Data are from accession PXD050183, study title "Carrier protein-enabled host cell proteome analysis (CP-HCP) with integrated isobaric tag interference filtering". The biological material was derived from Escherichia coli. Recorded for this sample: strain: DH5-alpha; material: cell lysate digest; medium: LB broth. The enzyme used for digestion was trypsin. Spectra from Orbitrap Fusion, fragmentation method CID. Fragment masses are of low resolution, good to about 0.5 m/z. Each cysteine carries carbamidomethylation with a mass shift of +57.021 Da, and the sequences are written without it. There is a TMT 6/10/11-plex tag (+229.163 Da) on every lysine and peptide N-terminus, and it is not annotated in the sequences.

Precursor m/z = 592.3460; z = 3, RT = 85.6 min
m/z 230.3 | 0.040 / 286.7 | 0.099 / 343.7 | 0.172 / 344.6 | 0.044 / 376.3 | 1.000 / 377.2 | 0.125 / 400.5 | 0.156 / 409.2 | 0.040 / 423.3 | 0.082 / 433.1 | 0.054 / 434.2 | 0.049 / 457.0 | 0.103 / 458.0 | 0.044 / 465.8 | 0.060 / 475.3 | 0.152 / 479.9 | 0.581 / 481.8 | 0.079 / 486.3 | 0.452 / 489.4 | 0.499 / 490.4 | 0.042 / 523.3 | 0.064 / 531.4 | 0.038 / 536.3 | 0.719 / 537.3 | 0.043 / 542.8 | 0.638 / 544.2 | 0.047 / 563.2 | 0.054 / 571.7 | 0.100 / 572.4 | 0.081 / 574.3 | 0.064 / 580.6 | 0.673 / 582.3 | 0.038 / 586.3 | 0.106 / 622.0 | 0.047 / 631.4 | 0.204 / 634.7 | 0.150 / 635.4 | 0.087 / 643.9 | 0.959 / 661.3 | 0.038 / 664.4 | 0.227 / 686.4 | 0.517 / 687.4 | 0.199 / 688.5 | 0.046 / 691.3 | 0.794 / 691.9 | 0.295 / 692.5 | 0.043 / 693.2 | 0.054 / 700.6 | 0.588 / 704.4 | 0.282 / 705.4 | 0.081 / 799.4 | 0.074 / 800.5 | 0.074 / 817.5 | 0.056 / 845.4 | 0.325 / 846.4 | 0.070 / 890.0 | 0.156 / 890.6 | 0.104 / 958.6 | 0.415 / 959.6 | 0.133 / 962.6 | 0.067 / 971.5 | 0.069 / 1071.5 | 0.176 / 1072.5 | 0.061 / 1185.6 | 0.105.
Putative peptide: WDEGQLLNTLK [firm]
Molecular formula: C75[13C]8H133N17[15N]2O23; Monoisotopic mass: 1774.0031 Da; Share of listed intensity explained: 63%; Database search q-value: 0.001; Source protein: Apolipoprotein N-acyltransferase (lnt, Q8XBK2); Location: 237-247; Taxon: Escherichia coli; Neutral mass: 1774.016 Da
Labelled peaks: 376.3 y1, 377.2 y1 isotope, 409.2 y5 2+, 423.3 b5 2+, 457.0 y6-H2O 2+, 465.8 y6 2+, 479.9 b6 2+, 489.4 y2, 490.4 y2 isotope, 536.3 b7 2+, 572.4 y3-H2O, 586.3 p-H2O 3+, 634.7 b9-H2O 2+, 643.9 b9 2+, 686.4 y4-H2O, 691.3 b10-H2O 2+, 700.6 b10 2+, 704.4 y4, 705.4 y4 isotope, 817.5 y5, 845.4 b5, 846.4 b5 isotope, 958.6 b6, 959.6 b6 isotope, 1071.5 b7, 1072.5 b7 isotope, 1185.6 b8